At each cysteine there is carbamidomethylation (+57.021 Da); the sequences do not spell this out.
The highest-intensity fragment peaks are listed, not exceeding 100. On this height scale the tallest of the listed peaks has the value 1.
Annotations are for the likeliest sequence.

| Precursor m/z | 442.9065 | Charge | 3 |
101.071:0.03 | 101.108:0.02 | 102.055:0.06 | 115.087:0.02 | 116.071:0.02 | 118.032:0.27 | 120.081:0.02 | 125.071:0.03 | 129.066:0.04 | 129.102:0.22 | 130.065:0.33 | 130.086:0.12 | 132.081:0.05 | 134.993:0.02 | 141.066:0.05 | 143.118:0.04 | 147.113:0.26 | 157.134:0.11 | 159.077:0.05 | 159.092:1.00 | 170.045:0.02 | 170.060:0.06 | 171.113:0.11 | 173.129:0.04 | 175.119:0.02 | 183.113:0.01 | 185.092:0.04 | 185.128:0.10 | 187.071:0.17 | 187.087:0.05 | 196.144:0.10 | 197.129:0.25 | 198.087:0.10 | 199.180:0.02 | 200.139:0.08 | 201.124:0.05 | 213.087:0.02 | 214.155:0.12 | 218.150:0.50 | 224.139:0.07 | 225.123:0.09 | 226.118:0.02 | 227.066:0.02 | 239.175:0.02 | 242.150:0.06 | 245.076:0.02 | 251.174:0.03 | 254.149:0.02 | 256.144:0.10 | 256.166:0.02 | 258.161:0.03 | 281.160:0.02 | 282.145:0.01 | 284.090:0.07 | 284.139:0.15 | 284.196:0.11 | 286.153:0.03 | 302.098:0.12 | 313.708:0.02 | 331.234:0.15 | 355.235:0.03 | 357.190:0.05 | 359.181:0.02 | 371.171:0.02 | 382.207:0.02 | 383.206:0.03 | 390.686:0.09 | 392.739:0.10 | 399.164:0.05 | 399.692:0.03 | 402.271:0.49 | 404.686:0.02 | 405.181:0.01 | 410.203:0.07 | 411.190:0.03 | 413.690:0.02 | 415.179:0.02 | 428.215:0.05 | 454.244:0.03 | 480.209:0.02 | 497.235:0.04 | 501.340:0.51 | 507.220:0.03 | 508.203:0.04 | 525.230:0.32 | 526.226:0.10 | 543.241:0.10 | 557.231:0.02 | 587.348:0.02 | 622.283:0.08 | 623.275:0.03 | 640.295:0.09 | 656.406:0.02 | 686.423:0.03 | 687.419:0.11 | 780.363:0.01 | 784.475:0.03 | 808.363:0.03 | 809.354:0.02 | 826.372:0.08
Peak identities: 147.113 (y(1)) | 218.150 (y(2)) | 331.234 (y(3)) | 402.271 (y(4)) | 501.340 (y(5)) | 251.174 (y(5)++) | 687.419 (y(6)) | 784.475 (y(7)) | 392.739 (y(7)++) | 242.150 (b(2)) | 428.215 (b(4)) | 543.241 (b(5)) | 640.295 (b(6)) | 826.372 (b(7)) | 129.102 (y(1)-H2O) | 130.086 (y(1)-NH3) | 200.139 (y(2)-H2O) | 201.124 (y(2)-NH3) | 224.139 (b(2)-H2O) | 225.123 (b(2)-NH3) | 281.160 (b(3)-H2O) | 282.145 (b(3)-NH3) | 410.203 (b(4)-H2O) | 411.190 (b(4)-NH3) | 525.230 (b(5)-H2O) | 622.283 (b(6)-H2O) | 808.363 (b(7)-H2O) | 101.071 (a(1)) | 214.155 (a(2)) | 143.118 (internal-LG-CO) | 157.134 (internal-AI-CO) | 159.077 (internal-GE-CO) | 171.113 (internal-LG) | 185.092 (internal-DP-CO) | 185.128 (internal-AI) | 187.071 (internal-GE) | 213.087 (internal-DP) | 227.066 (internal-ED-H2O) | 245.076 (internal-ED) | 256.144 (internal-PW-CO) | 256.166 (internal-AIA) | 258.161 (internal-WV-CO) | 284.090 (internal-GED-H2O) | 284.139 (internal-PW) | 284.196 (internal-VAI) | 286.153 (internal-WV) | 302.098 (internal-GED) | 355.235 (internal-VAIA) | 357.190 (internal-WVA) | 383.206 (internal-PWV) | 399.164 (internal-DPW) | 415.179 (internal-LGED) | 454.244 (internal-PWVA) | 101.108 (imm. K) | 102.055 (imm. E) | 159.092 (imm. W)
Candidate: QLGEDPWVAIAK, 0.99
PTMs: none
Explained intensity: 75%
Bonds covered: 9 of 11
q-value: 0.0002
Stretches of unproven order: Q1-L2, G3-E4

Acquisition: Sample details: method: data-dependent acquisition. The proteins were cleaved with trypsin. Fragmentation method: HCD.